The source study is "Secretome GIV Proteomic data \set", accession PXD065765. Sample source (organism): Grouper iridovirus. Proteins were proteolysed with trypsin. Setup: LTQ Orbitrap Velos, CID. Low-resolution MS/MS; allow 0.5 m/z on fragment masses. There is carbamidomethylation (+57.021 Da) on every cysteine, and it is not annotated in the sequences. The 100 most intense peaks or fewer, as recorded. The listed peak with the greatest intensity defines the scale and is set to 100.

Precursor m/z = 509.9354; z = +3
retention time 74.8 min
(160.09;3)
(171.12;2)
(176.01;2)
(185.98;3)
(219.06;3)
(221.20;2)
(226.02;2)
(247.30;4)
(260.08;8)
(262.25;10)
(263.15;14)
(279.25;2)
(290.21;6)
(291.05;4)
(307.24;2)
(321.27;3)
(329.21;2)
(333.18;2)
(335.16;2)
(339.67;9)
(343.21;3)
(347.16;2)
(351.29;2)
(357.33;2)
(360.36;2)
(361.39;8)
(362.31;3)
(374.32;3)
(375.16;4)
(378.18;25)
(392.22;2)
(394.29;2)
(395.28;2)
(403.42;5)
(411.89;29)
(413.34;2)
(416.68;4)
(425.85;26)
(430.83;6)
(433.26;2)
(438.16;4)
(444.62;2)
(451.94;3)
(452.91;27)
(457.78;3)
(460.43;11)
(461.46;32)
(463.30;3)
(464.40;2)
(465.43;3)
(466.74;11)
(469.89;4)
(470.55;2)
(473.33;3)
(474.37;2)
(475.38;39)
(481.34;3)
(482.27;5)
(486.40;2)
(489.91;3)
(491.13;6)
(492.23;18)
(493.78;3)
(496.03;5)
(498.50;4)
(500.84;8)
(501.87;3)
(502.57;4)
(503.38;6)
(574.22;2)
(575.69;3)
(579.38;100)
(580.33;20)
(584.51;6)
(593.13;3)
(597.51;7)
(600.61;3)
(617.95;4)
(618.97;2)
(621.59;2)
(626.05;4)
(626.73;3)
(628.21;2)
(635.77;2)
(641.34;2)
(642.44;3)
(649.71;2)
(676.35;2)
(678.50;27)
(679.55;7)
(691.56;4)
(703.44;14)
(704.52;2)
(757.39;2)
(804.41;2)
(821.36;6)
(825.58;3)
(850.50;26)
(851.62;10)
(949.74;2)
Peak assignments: y2 262.25; y6^2 339.67; y3 361.39; y3 13C 362.31; y7^2 413.34; b7^2 425.85; b4 460.43; y8-H2O^2 461.46; b8^2 475.38; y5 579.38; y5 13C 580.33; y6 678.50; y6 13C 679.55; b6 703.44; b6 13C 704.52; y7 825.58; b7 850.50; b7 13C 851.62
Proposed peptide: KTVMENFVAFVDK (very strong)
Chemical formula: C70H110N16O20S | Calculated mass: 1526.7803 Da | Precursor mass error: +2.7 ppm | Protein: Albumin (ALB, P02769) | Location: 568-580 | Observed mass: 1526.784 Da | Specificity: one end was not made by the enzyme